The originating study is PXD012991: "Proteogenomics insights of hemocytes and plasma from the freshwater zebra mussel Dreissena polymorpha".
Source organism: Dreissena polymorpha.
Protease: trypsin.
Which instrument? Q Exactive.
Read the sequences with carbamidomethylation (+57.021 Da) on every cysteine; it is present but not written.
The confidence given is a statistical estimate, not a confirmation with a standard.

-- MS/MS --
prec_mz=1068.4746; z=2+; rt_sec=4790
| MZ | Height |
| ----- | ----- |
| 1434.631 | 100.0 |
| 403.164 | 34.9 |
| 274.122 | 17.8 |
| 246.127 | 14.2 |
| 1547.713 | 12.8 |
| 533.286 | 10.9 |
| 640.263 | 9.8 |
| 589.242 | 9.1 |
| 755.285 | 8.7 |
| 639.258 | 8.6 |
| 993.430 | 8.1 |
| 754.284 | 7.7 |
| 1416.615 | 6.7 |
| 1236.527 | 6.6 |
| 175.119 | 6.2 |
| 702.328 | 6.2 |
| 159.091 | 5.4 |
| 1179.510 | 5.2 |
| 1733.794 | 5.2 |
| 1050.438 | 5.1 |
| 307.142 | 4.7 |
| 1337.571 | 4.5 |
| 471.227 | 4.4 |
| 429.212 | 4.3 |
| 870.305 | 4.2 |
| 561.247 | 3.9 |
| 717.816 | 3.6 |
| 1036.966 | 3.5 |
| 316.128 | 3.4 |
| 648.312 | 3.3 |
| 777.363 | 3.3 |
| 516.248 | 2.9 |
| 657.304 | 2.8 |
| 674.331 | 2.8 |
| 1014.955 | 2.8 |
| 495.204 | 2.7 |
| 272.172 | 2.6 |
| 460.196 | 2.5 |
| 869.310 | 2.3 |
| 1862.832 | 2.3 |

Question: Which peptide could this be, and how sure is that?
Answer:
1. CLEWLPTGWSEEDCVVR - fairly high, 90%

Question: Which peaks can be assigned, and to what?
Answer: 159.091 [imm(W)] | 175.119 [y1+] | 246.127 [a2+] | 274.122 [b2+] | 316.128 [int EW] | 403.164 [b3+] | 429.212 [int LEW] | 533.286 [y4+] | 561.247 [a4+] | 589.242 [b4+] | 648.312 [y5+] | 674.331 [a5+] | 702.328 [b5+] | 717.816 [y12++] | 993.430 [y8+] | 1179.510 [y9+] | 1236.527 [y10+] | 1337.571 [y11+] | 1416.615 [y12-H2O+] | 1434.631 [y12+] | 1547.713 [y13+] | 1733.794 [y14+] | 1862.832 [y15+]

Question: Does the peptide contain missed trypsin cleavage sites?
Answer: Count: 0.

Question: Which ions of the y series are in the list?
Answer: y1, y4, y5, y8, y9, y10, y11, y12, y13, y14 and y15.

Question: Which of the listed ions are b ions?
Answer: b2, b3, b4 and b5.